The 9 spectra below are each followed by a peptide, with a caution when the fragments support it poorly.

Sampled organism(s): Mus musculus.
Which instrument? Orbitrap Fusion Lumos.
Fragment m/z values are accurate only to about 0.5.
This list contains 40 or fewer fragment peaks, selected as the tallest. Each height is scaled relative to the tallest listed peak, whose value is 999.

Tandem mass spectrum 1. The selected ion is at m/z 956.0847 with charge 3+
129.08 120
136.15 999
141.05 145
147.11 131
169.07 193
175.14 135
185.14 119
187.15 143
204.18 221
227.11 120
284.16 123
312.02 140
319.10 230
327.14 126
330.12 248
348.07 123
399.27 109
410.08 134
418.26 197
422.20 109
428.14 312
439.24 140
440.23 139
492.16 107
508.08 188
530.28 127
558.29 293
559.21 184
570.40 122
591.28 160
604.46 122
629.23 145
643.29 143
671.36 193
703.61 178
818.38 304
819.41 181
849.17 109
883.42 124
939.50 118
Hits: none found

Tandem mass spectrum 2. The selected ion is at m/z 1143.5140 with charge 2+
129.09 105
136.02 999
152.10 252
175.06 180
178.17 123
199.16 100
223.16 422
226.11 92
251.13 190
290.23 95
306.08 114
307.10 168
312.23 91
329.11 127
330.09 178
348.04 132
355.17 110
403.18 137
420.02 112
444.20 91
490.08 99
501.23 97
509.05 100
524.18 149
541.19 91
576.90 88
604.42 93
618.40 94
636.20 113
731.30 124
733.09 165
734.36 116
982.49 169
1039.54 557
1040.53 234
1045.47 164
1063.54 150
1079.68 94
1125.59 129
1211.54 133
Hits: not identified

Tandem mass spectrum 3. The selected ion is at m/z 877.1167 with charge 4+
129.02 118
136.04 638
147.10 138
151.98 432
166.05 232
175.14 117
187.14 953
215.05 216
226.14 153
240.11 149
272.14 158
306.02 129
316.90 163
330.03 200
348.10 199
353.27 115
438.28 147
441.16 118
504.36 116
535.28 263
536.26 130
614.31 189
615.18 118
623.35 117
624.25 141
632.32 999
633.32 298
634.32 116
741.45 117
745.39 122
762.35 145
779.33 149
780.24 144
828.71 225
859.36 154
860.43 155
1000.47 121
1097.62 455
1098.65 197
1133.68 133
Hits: no peptide assigned

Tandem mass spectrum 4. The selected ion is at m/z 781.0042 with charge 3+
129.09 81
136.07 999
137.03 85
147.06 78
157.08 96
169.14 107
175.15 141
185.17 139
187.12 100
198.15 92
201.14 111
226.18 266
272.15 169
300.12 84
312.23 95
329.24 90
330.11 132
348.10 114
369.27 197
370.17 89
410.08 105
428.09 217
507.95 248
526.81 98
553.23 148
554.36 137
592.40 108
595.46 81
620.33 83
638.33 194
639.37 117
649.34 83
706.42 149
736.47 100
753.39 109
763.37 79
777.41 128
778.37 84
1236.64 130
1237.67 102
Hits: no confident match

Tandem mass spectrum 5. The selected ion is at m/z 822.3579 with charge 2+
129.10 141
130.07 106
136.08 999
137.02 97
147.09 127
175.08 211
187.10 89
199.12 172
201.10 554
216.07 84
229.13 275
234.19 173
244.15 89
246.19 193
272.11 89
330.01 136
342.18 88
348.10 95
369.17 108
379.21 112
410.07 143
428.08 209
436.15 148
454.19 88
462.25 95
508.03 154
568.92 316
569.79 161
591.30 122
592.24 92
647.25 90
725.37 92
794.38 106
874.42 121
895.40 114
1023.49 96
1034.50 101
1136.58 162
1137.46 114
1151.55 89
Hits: none found

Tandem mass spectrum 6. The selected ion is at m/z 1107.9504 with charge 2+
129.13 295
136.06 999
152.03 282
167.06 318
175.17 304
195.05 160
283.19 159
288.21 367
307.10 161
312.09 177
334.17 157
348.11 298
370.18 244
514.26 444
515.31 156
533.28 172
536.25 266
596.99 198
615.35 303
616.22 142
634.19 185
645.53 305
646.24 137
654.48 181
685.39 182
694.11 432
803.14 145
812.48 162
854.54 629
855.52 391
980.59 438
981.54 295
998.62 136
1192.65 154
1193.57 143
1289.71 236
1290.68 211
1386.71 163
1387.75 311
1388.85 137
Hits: no confident match

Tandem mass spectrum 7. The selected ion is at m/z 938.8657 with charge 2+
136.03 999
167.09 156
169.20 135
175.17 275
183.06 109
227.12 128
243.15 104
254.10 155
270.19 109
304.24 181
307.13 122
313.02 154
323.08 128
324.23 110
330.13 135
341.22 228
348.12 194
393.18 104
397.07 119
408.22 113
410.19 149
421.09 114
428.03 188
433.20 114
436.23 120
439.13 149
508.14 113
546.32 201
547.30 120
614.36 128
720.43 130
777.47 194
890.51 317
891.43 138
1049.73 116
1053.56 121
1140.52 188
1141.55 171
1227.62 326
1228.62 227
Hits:
  DS(+79.97)S(+79.97)SLSSYTSGVLEER (very low)
  DS(+79.97)SS(+79.97)LSSYTSGVLEER (very low)
  DSS(+79.97)S(+79.97)LSSYTSGVLEER (very low)
Positional isomers that this scan does not fully resolve.
Marked peaks, taking the likeliest candidate: 136.03 imm(Y); 1227.62 y(11); 890.51 y(8); 175.17 y(1); 1228.62 y(11) M+1; 546.32 y(4); 1140.52 y(10); 304.24 y(2); 1141.55 y(10) M+1; 439.13 b(4)-H3PO4; 891.43 y(8) M+1; 614.36 y(11)^2; 1053.56 y(9); 433.20 y(3)

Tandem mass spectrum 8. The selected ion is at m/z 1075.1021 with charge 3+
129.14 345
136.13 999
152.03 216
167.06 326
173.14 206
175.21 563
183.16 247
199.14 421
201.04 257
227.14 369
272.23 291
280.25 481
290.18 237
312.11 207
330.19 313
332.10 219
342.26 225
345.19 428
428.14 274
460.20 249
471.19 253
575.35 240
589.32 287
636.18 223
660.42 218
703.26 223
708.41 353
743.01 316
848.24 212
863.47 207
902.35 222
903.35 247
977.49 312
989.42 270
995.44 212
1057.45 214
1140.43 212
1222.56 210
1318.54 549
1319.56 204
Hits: no peptide assigned

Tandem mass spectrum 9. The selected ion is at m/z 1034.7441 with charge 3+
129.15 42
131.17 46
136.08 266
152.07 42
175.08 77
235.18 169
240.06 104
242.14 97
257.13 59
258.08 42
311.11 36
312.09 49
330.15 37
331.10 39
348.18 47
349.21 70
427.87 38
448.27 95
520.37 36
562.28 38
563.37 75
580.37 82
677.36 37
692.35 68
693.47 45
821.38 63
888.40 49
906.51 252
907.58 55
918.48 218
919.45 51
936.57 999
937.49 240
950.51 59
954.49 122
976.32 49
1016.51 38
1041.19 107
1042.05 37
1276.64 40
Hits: not identified